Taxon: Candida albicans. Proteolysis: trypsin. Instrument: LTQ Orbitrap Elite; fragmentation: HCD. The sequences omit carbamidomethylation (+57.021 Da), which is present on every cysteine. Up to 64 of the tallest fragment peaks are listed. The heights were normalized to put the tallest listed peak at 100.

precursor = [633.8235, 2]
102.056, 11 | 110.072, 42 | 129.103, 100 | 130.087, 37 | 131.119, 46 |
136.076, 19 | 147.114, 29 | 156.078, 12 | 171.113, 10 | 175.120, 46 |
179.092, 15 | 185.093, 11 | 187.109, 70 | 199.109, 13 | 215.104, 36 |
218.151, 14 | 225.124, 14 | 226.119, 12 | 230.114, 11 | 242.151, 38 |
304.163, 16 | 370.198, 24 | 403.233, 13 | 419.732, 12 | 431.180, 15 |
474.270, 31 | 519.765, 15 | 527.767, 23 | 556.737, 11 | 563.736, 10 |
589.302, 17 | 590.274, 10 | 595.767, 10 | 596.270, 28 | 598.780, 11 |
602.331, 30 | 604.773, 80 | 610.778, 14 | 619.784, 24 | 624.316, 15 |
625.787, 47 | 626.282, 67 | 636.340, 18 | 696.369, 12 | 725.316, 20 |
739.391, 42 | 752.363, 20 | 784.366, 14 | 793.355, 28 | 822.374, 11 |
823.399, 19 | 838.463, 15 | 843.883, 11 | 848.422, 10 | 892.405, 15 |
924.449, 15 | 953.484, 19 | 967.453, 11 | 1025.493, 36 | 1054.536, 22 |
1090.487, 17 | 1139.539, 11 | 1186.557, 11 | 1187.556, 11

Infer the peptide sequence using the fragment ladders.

The precursor m/z of 633.8235 at charge 2+ translates to a neutral mass of 1265.632 Da.

y ions, from the C-terminus, starting at water plus a proton (19.018):
y1 147.114: +128.096 = K
y2 218.151: +71.037 = A
y4 403.233: +185.082 = a gap (could be A + N, or G + Q, in either order)
y5 474.270: +71.037 = A
y6 589.302: +115.032 = D
y7 752.363: +163.061 = Y
y8 823.399: +71.036 = A
y9 924.449: +101.050 = T
y10 1025.493: +101.044 = T
Delta (MH+ - last y): 241.15 = a gap (could be L/I + Q, in either order)

Reading, N- to C-terminus: <241.15>TTAYDA<185.082>AK (unresolved stretches are given as masses).

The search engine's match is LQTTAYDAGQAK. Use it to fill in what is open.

LQ accounts for the 241.15 gap (calc. 241.143).
GQ accounts for the 185.082 gap (calc. 185.080).
Its calculated mass is 1265.625 Da, and the precursor gives 1265.632.

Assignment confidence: 99%
Ions assigned: 147.114 y1 | 218.151 y2 | 403.233 y4 | 474.270 y5 | 589.302 y6 | 752.363 y7 | 823.399 y8 | 924.449 y9 | 1025.493 y10 | 242.151 b2 | 129.103 y1-H2O | 130.087 y1-NH3 | 225.124 b2-NH3 | 136.076 immonium Y
Likely also present: DVTDVHQEAVR, charge 2, m/z 634.82; its peaks: 175.120 y1 | 215.104 b2 | 431.180 b4 | 602.331 y5 | 739.391 y6 | 838.463 y7 | 953.484 y8 | 1054.536 y9